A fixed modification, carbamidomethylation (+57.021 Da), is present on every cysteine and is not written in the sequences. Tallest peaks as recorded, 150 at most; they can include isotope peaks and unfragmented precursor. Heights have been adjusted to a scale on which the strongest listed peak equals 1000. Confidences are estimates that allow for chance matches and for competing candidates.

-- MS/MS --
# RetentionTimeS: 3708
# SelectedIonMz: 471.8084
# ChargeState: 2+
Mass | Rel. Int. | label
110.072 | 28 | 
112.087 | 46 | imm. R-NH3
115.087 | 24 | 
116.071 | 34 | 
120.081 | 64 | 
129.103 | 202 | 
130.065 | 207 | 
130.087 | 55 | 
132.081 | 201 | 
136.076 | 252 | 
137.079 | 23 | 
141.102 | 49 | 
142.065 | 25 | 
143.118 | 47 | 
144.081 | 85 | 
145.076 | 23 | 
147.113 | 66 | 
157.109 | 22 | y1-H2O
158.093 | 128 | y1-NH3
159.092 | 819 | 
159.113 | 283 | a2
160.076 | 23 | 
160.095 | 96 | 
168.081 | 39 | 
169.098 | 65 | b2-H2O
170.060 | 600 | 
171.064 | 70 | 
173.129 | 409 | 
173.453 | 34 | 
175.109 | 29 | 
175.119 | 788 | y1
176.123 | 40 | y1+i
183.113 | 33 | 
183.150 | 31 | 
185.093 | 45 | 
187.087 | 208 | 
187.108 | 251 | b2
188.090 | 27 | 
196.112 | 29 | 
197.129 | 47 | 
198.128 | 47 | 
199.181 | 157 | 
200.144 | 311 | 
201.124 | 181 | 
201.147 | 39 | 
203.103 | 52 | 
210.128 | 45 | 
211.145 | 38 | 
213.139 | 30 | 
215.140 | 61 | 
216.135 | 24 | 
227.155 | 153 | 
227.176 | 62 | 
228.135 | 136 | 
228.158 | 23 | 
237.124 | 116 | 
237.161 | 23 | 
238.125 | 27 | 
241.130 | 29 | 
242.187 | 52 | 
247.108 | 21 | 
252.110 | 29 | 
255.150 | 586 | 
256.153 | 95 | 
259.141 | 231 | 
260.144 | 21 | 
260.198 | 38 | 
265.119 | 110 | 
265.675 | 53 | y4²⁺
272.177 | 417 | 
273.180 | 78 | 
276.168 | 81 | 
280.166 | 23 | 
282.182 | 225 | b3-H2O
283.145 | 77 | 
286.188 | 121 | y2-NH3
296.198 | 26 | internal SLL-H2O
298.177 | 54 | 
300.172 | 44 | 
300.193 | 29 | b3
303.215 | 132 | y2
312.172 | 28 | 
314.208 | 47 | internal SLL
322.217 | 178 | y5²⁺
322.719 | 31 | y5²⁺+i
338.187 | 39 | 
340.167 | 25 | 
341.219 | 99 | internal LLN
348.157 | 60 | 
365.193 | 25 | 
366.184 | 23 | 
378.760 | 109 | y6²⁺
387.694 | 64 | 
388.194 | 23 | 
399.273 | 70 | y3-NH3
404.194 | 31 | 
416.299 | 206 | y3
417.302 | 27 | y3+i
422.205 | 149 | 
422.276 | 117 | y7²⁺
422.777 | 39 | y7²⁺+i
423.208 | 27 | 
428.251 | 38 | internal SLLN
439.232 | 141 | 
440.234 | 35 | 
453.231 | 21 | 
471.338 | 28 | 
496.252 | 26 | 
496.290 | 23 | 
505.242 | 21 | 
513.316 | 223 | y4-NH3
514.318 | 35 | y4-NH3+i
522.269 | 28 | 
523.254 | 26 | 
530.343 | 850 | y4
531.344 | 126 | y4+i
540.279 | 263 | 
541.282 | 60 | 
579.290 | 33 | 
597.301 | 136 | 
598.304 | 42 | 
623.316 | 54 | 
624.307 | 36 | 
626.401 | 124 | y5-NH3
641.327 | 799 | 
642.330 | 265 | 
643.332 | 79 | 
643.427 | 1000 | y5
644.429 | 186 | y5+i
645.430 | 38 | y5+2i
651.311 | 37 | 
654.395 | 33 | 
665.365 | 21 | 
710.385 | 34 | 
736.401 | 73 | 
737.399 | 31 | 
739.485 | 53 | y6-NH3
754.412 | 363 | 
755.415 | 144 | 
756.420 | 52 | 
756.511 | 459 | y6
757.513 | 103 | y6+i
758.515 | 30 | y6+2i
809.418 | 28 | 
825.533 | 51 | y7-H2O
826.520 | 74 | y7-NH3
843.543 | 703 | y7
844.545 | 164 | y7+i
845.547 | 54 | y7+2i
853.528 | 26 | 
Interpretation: VSLLNLKR
Confidence: 0.99
Other candidates: none found
Elemental formula: C42H79N13O11
Mass error: +0.0 ppm
Explained intensity: 41%
Organism: Fusobacterium nucleatum
Neutral mass: 941.602 Da
Stretches of unproven order: none

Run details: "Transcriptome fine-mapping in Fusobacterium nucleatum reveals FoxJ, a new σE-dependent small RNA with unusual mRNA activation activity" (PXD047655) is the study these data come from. The sample was sourced from Fusobacterium nucleatum subsp. nucleatum ATCC 23726. Sample details: strain: ATCC 23726; material: cells; genome: NZ_CP028109.1. Cleavage enzyme: trypsin. Tandem mass spectra were obtained on Orbitrap Fusion by means of HCD fragmentation.